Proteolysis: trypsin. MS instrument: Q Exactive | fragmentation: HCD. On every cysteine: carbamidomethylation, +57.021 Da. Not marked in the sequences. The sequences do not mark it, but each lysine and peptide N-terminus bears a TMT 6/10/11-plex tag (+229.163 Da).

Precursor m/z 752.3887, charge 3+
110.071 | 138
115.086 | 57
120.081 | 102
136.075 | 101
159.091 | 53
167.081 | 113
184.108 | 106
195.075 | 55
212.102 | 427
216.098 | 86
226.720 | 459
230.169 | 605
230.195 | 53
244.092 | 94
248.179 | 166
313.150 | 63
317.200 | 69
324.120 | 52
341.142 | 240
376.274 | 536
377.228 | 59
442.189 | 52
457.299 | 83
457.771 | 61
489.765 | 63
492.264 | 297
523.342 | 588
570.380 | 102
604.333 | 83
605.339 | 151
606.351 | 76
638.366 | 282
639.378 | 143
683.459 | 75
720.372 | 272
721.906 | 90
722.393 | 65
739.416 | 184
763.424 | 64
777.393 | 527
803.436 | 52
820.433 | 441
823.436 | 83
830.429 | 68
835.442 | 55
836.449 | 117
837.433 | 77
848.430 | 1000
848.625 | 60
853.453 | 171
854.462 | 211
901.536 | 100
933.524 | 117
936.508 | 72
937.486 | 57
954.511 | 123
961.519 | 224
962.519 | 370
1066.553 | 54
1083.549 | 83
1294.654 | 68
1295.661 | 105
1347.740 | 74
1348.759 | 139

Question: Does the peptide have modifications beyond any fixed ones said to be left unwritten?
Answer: None.

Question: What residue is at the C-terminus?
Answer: Lysine, K.

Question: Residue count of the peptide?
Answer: 16 residues long.

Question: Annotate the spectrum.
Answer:
| m/z | ion |
|---|---|
| 376.274 | y1 +K |
| 523.342 | y2 +F |
| 638.366 | y3 +D |
| 739.416 | y4 +T |
| 853.453 | y5 +N |
| 954.511 | y6 +T |
| 1083.549 | y7 +E |
| 1294.654 | y9 +PN |
| 492.264 | b2 +FD |
| 605.339 | b3 +I |
| 720.372 | b4 +D |
| 777.393 | b5 +G |
| 848.430 | b6 +A |
| 961.519 | b7 +I |
| 722.393 | y4-NH3 |
| 835.442 | y5-H2O |
| 937.486 | y6-NH3 |
| 830.429 | b6-H2O |
| 820.433 | a6 |
| 933.524 | a7 |
| 184.108 | int PN-CO |
| 212.102 | int PN |
| 216.098 | int TN |
| 244.092 | int NE |
| 341.142 | int PNE |
| 442.189 | int PNET |
| 120.081 | imm(F) |
| 230.169 | intact tag |
| 606.351 | b3 M+1 |
| 639.378 | y3 M+1 |
| 1295.661 | y9 M+1 |

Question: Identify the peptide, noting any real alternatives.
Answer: FDIDGAIPNETNTDFK 0.99

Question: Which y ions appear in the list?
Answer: y1, y2, y3, y4, y5, y6, y7 and y9.

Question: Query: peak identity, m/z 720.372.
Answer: What appears at m/z 720.372 is b4, namely the first 4 residues (FDID), charge 1+.

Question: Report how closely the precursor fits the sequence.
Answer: theoretical_mz=752.3914; error=-3.6 ppm.

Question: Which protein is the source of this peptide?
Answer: Carotene epsilon-monooxygenase, chloroplastic (CYP97C1, Q6TBX7), residues 461 to 476; the same sequence is also encoded elsewhere (other genes: 3).